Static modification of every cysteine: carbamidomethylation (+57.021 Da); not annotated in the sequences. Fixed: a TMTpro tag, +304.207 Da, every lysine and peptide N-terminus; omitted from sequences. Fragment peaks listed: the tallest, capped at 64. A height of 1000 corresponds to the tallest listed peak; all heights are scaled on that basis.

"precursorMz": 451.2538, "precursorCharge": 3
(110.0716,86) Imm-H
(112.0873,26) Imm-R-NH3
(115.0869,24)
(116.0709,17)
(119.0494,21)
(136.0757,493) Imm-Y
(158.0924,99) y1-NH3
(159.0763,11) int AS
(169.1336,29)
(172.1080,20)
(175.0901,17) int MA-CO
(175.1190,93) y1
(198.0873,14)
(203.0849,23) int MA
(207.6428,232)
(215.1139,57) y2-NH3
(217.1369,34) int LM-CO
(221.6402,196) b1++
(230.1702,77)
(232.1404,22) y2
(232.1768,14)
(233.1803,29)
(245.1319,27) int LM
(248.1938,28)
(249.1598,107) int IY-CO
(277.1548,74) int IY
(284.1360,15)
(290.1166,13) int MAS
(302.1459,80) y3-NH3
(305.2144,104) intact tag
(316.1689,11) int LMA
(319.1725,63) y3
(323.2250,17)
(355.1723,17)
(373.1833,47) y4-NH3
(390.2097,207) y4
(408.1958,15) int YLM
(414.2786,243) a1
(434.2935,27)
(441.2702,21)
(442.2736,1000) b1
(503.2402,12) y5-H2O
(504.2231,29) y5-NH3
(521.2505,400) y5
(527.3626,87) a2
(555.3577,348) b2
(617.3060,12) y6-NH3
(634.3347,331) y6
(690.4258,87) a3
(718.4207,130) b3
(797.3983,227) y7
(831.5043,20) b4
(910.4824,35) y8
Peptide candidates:
  HIYLMASGR: 0.99
PTMs: only the fixed ones | Chemical formula: C54[13C]7H99N15[15N]2O15S | Calculated mass: 1350.7403 Da | Explained intensity: 89% | Backbone bonds with an ion: 8 of 8 | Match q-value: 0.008 | Protein match: Aspartate aminotransferase (GOT1, A0A9F2N4W2) | Protein positions: 381-389

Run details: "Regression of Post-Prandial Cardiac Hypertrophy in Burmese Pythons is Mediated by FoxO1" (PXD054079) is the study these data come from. In terms of species, the sample is from Python bivittatus. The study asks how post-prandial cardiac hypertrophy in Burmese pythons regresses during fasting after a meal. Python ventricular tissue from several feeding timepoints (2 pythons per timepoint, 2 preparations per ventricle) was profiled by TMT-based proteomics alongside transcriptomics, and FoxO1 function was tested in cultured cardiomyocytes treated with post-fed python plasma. The sample: material: heart ventricle tissue; mixed: pooled feeding timepoints (TMT multiplex). The protease used was trypsin. Spectra from Q Exactive HF-X. Multiply charged fragments may be listed at their singly charged m/z, since the data were charge-deconvoluted.